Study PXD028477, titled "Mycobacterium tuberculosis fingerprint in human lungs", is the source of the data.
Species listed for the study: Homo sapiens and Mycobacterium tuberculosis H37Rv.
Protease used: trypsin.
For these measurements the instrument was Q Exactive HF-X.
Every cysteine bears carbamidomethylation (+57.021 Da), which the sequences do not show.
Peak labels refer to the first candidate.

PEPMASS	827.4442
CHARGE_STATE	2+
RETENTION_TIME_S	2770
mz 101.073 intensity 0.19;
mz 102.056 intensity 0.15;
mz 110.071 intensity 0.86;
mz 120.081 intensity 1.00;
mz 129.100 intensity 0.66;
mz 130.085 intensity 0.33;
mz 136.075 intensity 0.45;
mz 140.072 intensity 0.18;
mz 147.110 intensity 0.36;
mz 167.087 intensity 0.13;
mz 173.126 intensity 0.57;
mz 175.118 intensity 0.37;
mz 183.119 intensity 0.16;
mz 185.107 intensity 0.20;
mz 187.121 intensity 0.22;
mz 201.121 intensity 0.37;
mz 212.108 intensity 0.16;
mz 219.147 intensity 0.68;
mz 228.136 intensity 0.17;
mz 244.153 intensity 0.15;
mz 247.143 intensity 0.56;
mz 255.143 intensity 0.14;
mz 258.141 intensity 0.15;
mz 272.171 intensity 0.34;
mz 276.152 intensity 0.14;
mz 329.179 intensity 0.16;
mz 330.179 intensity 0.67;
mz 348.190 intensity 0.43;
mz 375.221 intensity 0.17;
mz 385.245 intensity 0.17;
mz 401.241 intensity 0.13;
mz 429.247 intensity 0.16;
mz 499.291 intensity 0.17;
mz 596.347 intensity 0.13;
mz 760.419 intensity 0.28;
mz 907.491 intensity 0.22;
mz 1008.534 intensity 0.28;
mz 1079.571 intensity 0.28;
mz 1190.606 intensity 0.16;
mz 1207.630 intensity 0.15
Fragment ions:
147.110: y1 +K
276.152: y2 +E
375.221: y3 +V
760.419: y7
907.491: y8 +F
1008.534: y9 +T
1079.571: y10 +A
1207.630: y11 +Q
247.143: b2 +FV
348.190: b3 +T
129.100: y1-H2O
130.085: y1-NH3
258.141: y2-H2O
1190.606: y11-NH3
330.179: b3-H2O
429.247: b4-H2O
219.147: a2
173.126: internal-VT-CO
201.121: internal-VT
228.136: internal-VQ
329.179: internal-TVQ
102.056: imm(E)
120.081: imm(F)
Candidate: FVTVQATFGTQVVEK
Certainty: confident
Modified residues: none; Formula: C76H120N18O23; Calculated monoisotopic mass: 1652.8774 Da; Cleavages seen: 10 of 14; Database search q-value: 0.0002; From protein: Complement C3 (C3, P01024); Residues: 105-119; Protein's organism: Homo sapiens; Measured neutral mass: 1652.874 Da; Order not fixed by the main ion series: F1-V2, G9-V12